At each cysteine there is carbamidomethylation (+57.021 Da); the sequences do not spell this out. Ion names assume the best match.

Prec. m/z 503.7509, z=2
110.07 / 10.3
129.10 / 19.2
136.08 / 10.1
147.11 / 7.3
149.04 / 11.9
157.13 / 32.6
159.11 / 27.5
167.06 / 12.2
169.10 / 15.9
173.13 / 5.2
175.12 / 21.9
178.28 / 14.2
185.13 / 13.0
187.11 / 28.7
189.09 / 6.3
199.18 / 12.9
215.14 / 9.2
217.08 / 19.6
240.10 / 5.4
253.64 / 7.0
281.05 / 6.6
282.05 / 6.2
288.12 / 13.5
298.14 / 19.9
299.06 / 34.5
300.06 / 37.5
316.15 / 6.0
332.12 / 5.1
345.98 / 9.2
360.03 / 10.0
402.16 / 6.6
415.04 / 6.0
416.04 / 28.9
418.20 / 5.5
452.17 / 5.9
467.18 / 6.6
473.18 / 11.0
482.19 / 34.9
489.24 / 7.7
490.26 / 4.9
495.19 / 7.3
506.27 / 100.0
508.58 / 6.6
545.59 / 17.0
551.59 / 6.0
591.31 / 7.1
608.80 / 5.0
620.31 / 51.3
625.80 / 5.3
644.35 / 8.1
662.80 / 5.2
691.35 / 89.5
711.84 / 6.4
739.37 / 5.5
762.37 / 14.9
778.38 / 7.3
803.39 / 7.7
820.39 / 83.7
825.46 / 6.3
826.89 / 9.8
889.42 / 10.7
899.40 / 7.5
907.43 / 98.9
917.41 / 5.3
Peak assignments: 175.12: y(1)+, 506.27: y(4)+, 253.64: y(4)++, 620.31: y(5)+, 691.35: y(6)+, 820.39: y(7)+, 907.43: y(8)+, 187.11: b(2)+, 316.15: b(3)+, 489.24: y(4)-NH3+, 889.42: y(8)-H2O+, 169.10: b(2)-H2O+, 298.14: b(3)-H2O+, 159.11: a(2)+, 189.09: int(SE-CO), 217.08: int(SE), 288.12: int(SEA), 402.16: int(SEAN)
What it could be:
- VSEANPSFR (confidence 99%)
Calculated mass: 1005.4880 Da | Error: -0.7 ppm | Precursor neutral mass: 1005.487 Da

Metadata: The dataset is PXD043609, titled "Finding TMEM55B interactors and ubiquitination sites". The biological source of the sample is Homo sapiens. Recorded for this sample: strain: U2OS; material: cells; genotype: overexpression of TMEM55B-GFP; extract: GFP immunoprecipitation, gel bands. Cleavage enzyme: trypsin. Mass spectrometer Orbitrap Fusion Lumos, fragmentation HCD.